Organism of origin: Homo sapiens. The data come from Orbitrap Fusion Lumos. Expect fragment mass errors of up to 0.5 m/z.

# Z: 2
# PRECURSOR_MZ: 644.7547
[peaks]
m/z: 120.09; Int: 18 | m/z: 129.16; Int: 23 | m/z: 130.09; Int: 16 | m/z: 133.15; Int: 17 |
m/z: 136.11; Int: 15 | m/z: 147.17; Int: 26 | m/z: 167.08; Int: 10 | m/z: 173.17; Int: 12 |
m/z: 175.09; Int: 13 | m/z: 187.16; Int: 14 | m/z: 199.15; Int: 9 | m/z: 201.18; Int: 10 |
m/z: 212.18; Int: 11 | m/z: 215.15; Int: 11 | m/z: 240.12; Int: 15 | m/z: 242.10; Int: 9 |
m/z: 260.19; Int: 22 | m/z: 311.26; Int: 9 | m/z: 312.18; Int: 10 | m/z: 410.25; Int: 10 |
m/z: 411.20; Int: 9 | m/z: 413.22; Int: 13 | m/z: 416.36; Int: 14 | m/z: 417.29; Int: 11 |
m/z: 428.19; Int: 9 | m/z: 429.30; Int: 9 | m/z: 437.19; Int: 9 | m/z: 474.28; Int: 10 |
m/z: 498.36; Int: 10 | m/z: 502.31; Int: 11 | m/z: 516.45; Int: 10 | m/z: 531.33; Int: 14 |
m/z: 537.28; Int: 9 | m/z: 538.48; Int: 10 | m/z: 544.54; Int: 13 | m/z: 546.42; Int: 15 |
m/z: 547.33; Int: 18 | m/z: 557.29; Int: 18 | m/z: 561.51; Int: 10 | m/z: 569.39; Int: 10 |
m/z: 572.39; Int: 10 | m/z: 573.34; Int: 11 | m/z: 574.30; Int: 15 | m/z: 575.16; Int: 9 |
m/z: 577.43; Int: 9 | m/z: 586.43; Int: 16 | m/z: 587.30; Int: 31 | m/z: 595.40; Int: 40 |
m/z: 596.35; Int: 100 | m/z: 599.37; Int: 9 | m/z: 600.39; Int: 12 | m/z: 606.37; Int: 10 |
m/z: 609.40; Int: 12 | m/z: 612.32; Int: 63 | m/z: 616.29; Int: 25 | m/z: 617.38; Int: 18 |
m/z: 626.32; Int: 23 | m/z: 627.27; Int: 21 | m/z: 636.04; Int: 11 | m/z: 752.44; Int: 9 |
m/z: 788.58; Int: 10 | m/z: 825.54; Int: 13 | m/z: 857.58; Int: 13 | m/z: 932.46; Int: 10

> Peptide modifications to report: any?
Yes. To report: phosphorylation on S4 and phosphorylation on Y5.

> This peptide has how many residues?
Length: 9 residues.

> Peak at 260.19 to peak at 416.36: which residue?
Gap 156.17: arginine (R), residue mass 156.10.

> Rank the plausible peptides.
AFDS(ph)Y(ph)ERIK
Match probability: 98%

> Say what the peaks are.
147.17 is y1 +K, 260.19 is y2 +I, 416.36 is y3 +R, 788.58 is y5 +Y(ph)E, 609.40 is y8²⁺ +FDS(ph), 129.16 is y1-H2O, 857.58 is y6-H3PO4, 201.18 is b2-H2O, 595.40 is p-H3PO4²⁺, 636.04 is p-H2O²⁺, 120.09 is immonium F

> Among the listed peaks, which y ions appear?
y1, y2, y3, y5 and y8.

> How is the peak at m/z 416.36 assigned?
The signal at m/z 416.36 corresponds to y3, namely the last 3 residues (RIK), charge 1+.

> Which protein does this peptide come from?
Semaphorin-4F (SEMA4F, O95754), residues 257 to 265.